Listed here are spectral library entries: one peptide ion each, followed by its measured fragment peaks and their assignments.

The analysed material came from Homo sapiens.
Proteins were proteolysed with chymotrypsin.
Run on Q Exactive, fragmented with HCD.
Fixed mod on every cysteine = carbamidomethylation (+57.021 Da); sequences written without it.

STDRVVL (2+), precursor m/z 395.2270
BEGIN PEAKS
1) 120.081; I=5
2) 129.102; I=17
3) 130.086; I=3
4) 132.102; I=68 y1
5) 136.075; I=2
6) 143.081; I=27
7) 145.061; I=2
8) 147.113; I=7
9) 157.133; I=3
10) 161.092; I=34 a2
11) 166.086; I=2
12) 169.133; I=3
13) 171.076; I=5 b2-H2O
14) 171.149; I=2 int VV-CO
15) 182.081; I=3
16) 185.129; I=3
17) 185.165; I=13
18) 188.071; I=4
19) 189.071; I=2
20) 189.087; I=22 b2
21) 199.143; I=2 int VV
22) 213.160; I=6 y2-H2O
23) 215.139; I=2
24) 221.607; I=2 b4-H2O++
25) 222.633; I=1
26) 230.611; I=7 b4++
27) 231.170; I=11 y2
28) 243.133; I=2
29) 255.108; I=6
30) 257.142; I=9
31) 260.198; I=5
32) 262.136; I=1
33) 266.148; I=33
34) 271.139; I=4 b5-H2O++
35) 272.135; I=3 int DR
36) 272.166; I=6
37) 272.627; I=1
38) 277.158; I=3
39) 280.145; I=8 b5++
40) 296.168; I=3
41) 297.671; I=3
42) 306.677; I=12
43) 311.669; I=4
44) 315.682; I=47
45) 320.675; I=4 b6-H2O++
46) 327.251; I=2
47) 331.234; I=4
48) 343.209; I=5
49) 346.684; I=2
50) 348.177; I=2
51) 354.177; I=5
52) 355.245; I=3 int RVV
53) 360.682; I=2
54) 371.206; I=3 int DRV
55) 373.183; I=3 int TDR
56) 386.222; I=6 p-H2O++
57) 388.230; I=5
58) 416.189; I=2
59) 432.220; I=2 a4
60) 442.207; I=3 b4-H2O
61) 442.277; I=6
62) 443.191; I=2 b4-NH3
63) 444.255; I=3
64) 444.318; I=8
65) 453.244; I=2
66) 454.242; I=2
67) 460.215; I=54 b4
68) 470.271; I=4 int DRVV
69) 472.252; I=4 int TDRV
70) 481.251; I=2
71) 481.746; I=2
72) 482.233; I=2
73) 486.341; I=14 y4
74) 488.283; I=4
75) 499.262; I=2
76) 514.262; I=2
77) 516.254; I=3
78) 523.264; I=1
79) 526.239; I=2
80) 531.289; I=30 a5
81) 541.272; I=7 b5-H2O
82) 543.321; I=3
83) 543.393; I=1
84) 544.248; I=8
85) 553.309; I=3
86) 558.296; I=6
87) 559.283; I=100 b5
88) 571.318; I=7
89) 581.303; I=4
90) 584.341; I=2 y5-NH3
91) 601.367; I=100 y5
92) 612.349; I=2
93) 614.358; I=2
94) 630.356; I=46 a6
95) 640.343; I=5 b6-H2O
96) 658.351; I=63 b6
97) 684.405; I=3 y6-H2O
98) 702.414; I=22 y6
99) 712.396; I=12
100) 720.358; I=2
END PEAKS
Match probability: 99%

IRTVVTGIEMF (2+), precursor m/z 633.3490
BEGIN PEAKS
1) 120.081; I=30 imm(F)
2) 131.118; I=1
3) 143.118; I=4 int GI-CO
4) 159.112; I=2
5) 166.086; I=47 y1
6) 171.113; I=3 int GI
7) 173.128; I=2 int TV-CO
8) 185.092; I=2
9) 187.108; I=1
10) 201.124; I=2 int TV
11) 215.085; I=1
12) 215.139; I=1 int IE-CO
13) 227.103; I=3
14) 229.154; I=13
15) 233.095; I=5 int EM-CO
16) 243.080; I=2 int EM-H2O
17) 243.133; I=2 int IE
18) 249.124; I=2
19) 253.166; I=2 b2-NH3
20) 256.130; I=2
21) 261.090; I=4 int EM
22) 263.139; I=1
23) 265.154; I=3
24) 266.150; I=1
25) 270.193; I=2 b2
26) 272.160; I=2 int TGI
27) 274.120; I=3
28) 280.100; I=1
29) 284.160; I=1
30) 297.127; I=22 y2
31) 300.155; I=3 int GIE
32) 326.171; I=3
33) 355.223; I=3 b7-H2O++
34) 357.159; I=3
35) 364.226; I=4 b7++
36) 371.235; I=2
37) 375.169; I=2
38) 400.204; I=2
39) 401.201; I=3 int TGIE
40) 406.771; I=5
41) 408.157; I=2 y3-H2O
42) 420.767; I=3 b8++
43) 426.169; I=1 y3
44) 434.716; I=1
45) 456.229; I=3
46) 464.215; I=1
47) 470.308; I=3 b4
48) 471.295; I=2
49) 474.237; I=4
50) 485.291; I=1 b9++
51) 496.185; I=2
52) 541.384; I=4 a5
53) 569.376; I=11 b5
54) 581.295; I=1
55) 626.399; I=1
56) 652.412; I=2 b6-H2O
57) 670.424; I=6 b6
58) 682.326; I=1
59) 700.331; I=5
60) 727.445; I=37 b7
61) 754.254; I=1
62) 799.426; I=4
63) 812.535; I=18 a8
64) 840.529; I=31 b8
65) 853.321; I=1
66) 856.493; I=2
67) 912.511; I=2
68) 925.571; I=2
69) 941.578; I=20 a9
70) 955.459; I=1
71) 969.572; I=100 b9
72) 997.371; I=1
73) 1027.554; I=2
74) 1072.617; I=7 a10
75) 1100.613; I=15 b10
END PEAKS
Match probability: 99%

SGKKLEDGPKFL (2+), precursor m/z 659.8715
BEGIN PEAKS
1) 120.081; I=25 imm(F)
2) 129.066; I=3
3) 129.102; I=100
4) 132.102; I=4 y1
5) 136.075; I=7
6) 141.102; I=3
7) 145.060; I=3 b2
8) 150.058; I=3
9) 155.082; I=5 int GP
10) 165.054; I=3
11) 166.086; I=6
12) 169.097; I=3
13) 171.149; I=5
14) 173.092; I=3
15) 182.081; I=6
16) 186.124; I=10 int GK
17) 199.144; I=10
18) 201.123; I=4
19) 215.139; I=3
20) 226.118; I=3
21) 226.155; I=21 int PK
22) 229.154; I=3
23) 230.114; I=3
24) 244.128; I=5
25) 255.145; I=3 b3-H2O
26) 257.196; I=3 int KK
27) 273.156; I=11 b3
28) 279.170; I=20 y2
29) 283.176; I=14 int GPK
30) 341.181; I=6
31) 380.192; I=3
32) 383.239; I=3 b4-H2O
33) 398.203; I=4 int DGPK
34) 401.252; I=10 b4
35) 407.264; I=3 y3
36) 412.235; I=3
37) 415.912; I=3
38) 430.244; I=12 int GPKF
39) 445.927; I=3
40) 447.739; I=3 b9-H2O++
41) 456.743; I=5 b9++
42) 486.258; I=3 int KLED
43) 488.607; I=3
44) 496.324; I=6 b5-H2O
45) 499.263; I=3
46) 504.265; I=11
47) 504.774; I=5
48) 511.785; I=14 b10-H2O++
49) 514.335; I=14 b5
50) 520.790; I=64 b10++
51) 527.252; I=3
52) 545.271; I=3
53) 553.322; I=5
54) 561.340; I=28 y5
55) 566.298; I=3
56) 568.325; I=4
57) 571.817; I=3
58) 575.326; I=6
59) 576.311; I=3
60) 580.328; I=19
61) 585.319; I=36 b11-H2O++
62) 587.845; I=7 y10++
63) 594.325; I=57 b11++
64) 602.827; I=3
65) 603.332; I=10
66) 616.357; I=3 y11++
67) 631.301; I=3
68) 640.331; I=4
69) 643.378; I=13 b6
70) 650.868; I=16 p-H2O++
71) 656.304; I=3
72) 674.317; I=4
73) 676.364; I=8 y6
74) 740.390; I=5 b7-H2O
75) 750.414; I=3
76) 758.404; I=35 b7
77) 765.059; I=4
78) 765.389; I=4
79) 768.424; I=7
80) 769.393; I=6
81) 787.398; I=9 y7-H2O
82) 788.734; I=3
83) 797.408; I=5 b8-H2O
84) 805.411; I=11 y7
85) 807.746; I=5
86) 808.074; I=5
87) 815.426; I=15 b8
88) 831.424; I=3
89) 831.761; I=3
90) 832.091; I=3
91) 874.398; I=4
92) 897.482; I=6
93) 898.463; I=4
94) 912.481; I=4 b9
95) 918.493; I=18 y8
96) 929.500; I=5
97) 1022.559; I=3 b10-H2O
98) 1040.572; I=16 b10
99) 1046.590; I=18 y9
100) 1084.569; I=4
END PEAKS
Match probability: 99%